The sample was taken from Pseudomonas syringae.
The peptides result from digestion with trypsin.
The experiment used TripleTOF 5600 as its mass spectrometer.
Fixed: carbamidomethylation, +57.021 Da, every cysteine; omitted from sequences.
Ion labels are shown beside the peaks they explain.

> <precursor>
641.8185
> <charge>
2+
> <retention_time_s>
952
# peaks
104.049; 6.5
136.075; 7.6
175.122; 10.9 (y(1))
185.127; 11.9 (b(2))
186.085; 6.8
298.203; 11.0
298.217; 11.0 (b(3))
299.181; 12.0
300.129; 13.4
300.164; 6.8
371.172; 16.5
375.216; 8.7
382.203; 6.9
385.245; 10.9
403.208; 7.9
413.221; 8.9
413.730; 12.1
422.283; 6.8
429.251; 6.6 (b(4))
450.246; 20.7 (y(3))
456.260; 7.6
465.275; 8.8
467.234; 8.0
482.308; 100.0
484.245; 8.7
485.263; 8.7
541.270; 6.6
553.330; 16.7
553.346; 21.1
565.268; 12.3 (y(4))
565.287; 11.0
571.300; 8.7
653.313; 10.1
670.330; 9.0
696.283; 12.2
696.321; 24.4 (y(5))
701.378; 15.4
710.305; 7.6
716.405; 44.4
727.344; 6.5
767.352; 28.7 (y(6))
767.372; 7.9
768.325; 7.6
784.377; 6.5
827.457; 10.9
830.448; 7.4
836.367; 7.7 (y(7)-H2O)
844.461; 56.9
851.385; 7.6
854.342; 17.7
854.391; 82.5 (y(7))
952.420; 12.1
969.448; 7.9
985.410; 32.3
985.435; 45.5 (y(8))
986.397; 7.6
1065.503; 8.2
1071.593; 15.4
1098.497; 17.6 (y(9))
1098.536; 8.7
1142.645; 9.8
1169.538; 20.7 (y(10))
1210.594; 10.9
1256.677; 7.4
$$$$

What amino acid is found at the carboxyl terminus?
R (arginine).

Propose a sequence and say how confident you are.
LALMSAMDFQR [0.99]

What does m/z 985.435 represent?
m/z 985.435 is labelled y(8), which refers to the last 8 residues (MSAMDFQR), charge 1+.

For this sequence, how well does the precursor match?
Theoretical m/z = 641.8178, thus error = +1.2 ppm.